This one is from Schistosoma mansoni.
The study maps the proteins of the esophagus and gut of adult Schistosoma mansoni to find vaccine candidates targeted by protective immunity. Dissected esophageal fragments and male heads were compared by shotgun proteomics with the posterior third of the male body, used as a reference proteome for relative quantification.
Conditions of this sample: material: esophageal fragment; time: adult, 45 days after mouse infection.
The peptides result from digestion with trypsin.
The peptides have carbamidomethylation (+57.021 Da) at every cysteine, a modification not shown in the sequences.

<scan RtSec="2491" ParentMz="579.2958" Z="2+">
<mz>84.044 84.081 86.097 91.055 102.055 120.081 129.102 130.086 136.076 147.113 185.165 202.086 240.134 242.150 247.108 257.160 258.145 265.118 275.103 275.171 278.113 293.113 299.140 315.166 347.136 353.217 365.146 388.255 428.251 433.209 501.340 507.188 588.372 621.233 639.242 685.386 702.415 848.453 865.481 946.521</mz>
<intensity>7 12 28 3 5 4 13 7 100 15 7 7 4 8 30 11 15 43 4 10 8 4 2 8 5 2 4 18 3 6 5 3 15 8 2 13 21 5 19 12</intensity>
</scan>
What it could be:
1. EYYNSILQK 0.99
Modified residues: none; Molecular formula: C53H80N12O17; Theoretical neutral mass: 1156.5764 Da; Mass error: +0.5 ppm; Intensity explained: 82%; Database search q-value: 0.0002; Source protein: Putative p30 dbc protein (G4VSY1); Location: 350-358; Taxon: Schistosoma mansoni; Measured neutral mass: 1156.577 Da
Peak identities: {"E-H2O immonium": 84.044, "K-NH3 immonium": 84.081, "L/I immonium": 86.097, "a1": 102.055, "y1-H2O": 129.102, "y1-NH3": 130.086, "Y immonium": 136.076, "y1": 147.113, "int LQ": 242.150, "y2-H2O": 257.160, "y2-NH3": 258.145, "a2": 265.118, "b2-H2O": 275.103, "y2": 275.171, "int YN": 278.113, "b2": 293.113, "int NSI": 315.166, "int YNS-H2O": 347.136, "int YNS": 365.146, "y3": 388.255, "int NSIL": 428.251, "y4": 501.340, "y5": 588.372, "b5-H2O": 639.242, "y6-NH3": 685.386, "y6": 702.415, "y7-NH3": 848.453, "y7": 865.481}